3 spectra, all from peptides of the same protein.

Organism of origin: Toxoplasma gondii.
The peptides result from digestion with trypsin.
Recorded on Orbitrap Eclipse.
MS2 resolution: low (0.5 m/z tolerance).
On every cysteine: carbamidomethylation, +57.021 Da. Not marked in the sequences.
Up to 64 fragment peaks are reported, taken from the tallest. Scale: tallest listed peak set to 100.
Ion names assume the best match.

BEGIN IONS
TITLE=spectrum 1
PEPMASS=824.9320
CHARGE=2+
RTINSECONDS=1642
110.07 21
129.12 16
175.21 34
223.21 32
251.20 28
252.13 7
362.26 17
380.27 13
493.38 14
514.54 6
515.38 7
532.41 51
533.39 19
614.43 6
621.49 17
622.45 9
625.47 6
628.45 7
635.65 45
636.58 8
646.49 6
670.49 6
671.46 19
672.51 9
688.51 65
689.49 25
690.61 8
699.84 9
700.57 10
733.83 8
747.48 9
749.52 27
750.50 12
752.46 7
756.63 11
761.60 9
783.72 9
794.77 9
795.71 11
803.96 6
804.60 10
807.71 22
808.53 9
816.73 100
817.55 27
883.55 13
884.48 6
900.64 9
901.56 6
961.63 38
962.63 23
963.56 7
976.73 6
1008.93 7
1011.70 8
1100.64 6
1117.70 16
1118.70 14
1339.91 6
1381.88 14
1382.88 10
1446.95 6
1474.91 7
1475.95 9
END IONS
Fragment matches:
| m/z | ion |
|---|---|
| 175.21 | y1 |
| 223.21 | a2 |
| 251.20 | b2 |
| 362.26 | b3-H2O |
| 380.27 | b3 |
| 493.38 | b4 |
| 514.54 | y4-H2O |
| 515.38 | y4-NH3 |
| 532.41 | y4 |
| 533.39 | y4 13C |
| 621.49 | b5 |
| 635.65 | y10++ |
| 670.49 | y5-H2O |
| 671.46 | y5-NH3 |
| 672.51 | y5-NH3 13C |
| 688.51 | y5 |
| 689.49 | y5 13C |
| 699.84 | y11++ |
| 747.48 | y12-H2O++ |
| 749.52 | b6 |
| 750.50 | b6 13C |
| 756.63 | y12++ |
| 883.55 | y7-NH3 |
| 884.48 | y7-NH3 13C |
| 900.64 | y7 |
| 901.56 | y7 13C |
| 961.63 | b8 |
| 962.63 | b8 13C |
| 1011.70 | y8-NH3 |
| 1100.64 | b9-NH3 |
| 1117.70 | b9 |
| 1118.70 | b9 13C |
| 1381.88 | y11-NH3 |
| 1382.88 | y11-NH3 13C |
| 1446.95 | a12 |
| 1474.91 | b12 |
Plausible peptides: {"HIELQQPDRPPYR": 0.99}

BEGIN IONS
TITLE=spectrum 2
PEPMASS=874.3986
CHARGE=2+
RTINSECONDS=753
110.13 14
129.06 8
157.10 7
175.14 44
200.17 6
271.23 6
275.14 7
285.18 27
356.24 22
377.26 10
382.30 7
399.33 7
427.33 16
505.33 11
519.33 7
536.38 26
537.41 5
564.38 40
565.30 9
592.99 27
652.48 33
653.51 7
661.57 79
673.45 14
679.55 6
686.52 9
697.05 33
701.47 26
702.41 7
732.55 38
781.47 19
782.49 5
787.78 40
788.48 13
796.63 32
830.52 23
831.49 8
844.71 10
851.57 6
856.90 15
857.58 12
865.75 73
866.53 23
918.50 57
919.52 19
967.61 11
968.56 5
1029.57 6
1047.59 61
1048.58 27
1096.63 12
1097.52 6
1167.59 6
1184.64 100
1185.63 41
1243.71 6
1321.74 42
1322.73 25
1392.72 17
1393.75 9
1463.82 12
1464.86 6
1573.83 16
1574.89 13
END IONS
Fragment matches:
| m/z | ion |
|---|---|
| 110.13 | immonium H |
| 175.14 | y1 |
| 285.18 | b3 |
| 356.24 | b4 |
| 377.26 | y3 |
| 399.33 | a5 |
| 427.33 | b5 |
| 505.33 | y4 |
| 536.38 | a6 |
| 564.38 | b6 |
| 565.30 | b6 13C |
| 592.99 | y9++ |
| 652.48 | y5 |
| 653.51 | y5 13C |
| 661.57 | y10++ |
| 673.45 | a7 |
| 686.52 | b12++ |
| 697.05 | y11++ |
| 701.47 | b7 |
| 702.41 | b7 13C |
| 732.55 | y12++ |
| 781.47 | y6 |
| 782.49 | y6 13C |
| 787.78 | b14++ or y13-H2O++ |
| 796.63 | y13++ |
| 830.52 | b8 |
| 831.49 | b8 13C |
| 865.75 | p-H2O++ |
| 918.50 | y7 |
| 919.52 | y7 13C |
| 967.61 | b9 |
| 968.56 | b9 13C |
| 1029.57 | y8-H2O |
| 1047.59 | y8 |
| 1048.58 | y8 13C |
| 1096.63 | b10 |
| 1097.52 | b10 13C |
| 1167.59 | y9-NH3 |
| 1184.64 | y9 |
| 1185.63 | y9 13C |
| 1243.71 | b11 |
| 1321.74 | y10 |
| 1322.73 | y10 13C |
| 1392.72 | y11 |
| 1393.75 | y11 13C |
| 1463.82 | y12 |
| 1464.86 | y12 13C |
| 1573.83 | b14 |
| 1574.89 | b14 13C |
Plausible peptides: {"GVQAAHHEHEFQSDR": 0.99}

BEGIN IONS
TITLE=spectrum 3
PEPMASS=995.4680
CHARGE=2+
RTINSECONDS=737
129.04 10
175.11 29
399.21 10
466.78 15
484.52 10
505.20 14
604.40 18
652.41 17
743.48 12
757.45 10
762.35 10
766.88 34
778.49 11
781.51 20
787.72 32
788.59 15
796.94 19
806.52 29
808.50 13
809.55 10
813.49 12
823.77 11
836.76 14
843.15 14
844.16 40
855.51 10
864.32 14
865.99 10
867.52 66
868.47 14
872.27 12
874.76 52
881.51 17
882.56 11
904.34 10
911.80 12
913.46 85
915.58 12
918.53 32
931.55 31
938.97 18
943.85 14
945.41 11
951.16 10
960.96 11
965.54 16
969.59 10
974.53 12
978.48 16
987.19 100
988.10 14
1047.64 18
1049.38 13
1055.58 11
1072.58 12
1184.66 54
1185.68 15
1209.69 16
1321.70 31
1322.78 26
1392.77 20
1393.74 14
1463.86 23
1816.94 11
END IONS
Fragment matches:
| m/z | ion |
|---|---|
| 175.11 | y1 |
| 399.21 | b4 |
| 652.41 | y5 or b7-NH3 |
| 743.48 | b13++ |
| 781.51 | y6 |
| 787.72 | y13-H2O++ |
| 806.52 | b8 |
| 874.76 | y15++ |
| 915.58 | a9 |
| 918.53 | y7 |
| 1047.64 | y8 |
| 1055.58 | b10-NH3 |
| 1072.58 | b10 |
| 1184.66 | y9 |
| 1185.68 | y9 13C |
| 1209.69 | b11 |
| 1321.70 | y10 |
| 1322.78 | y10 13C |
| 1392.77 | y11 |
| 1393.74 | y11 13C |
| 1463.86 | y12 |
Plausible peptides: {"NKGVQAAHHEHEFQSDR": 0.95}

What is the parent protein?
Apical membrane antigen AMA1 (TGME49_255260, S8GKS3).

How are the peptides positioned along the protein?
HIELQQPDRPPYR (123-135), NKGVQAAHHEHEFQSDR (513-529), GVQAAHHEHEFQSDR (515-529).

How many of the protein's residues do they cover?
30 of 569 amino acid residues (5%).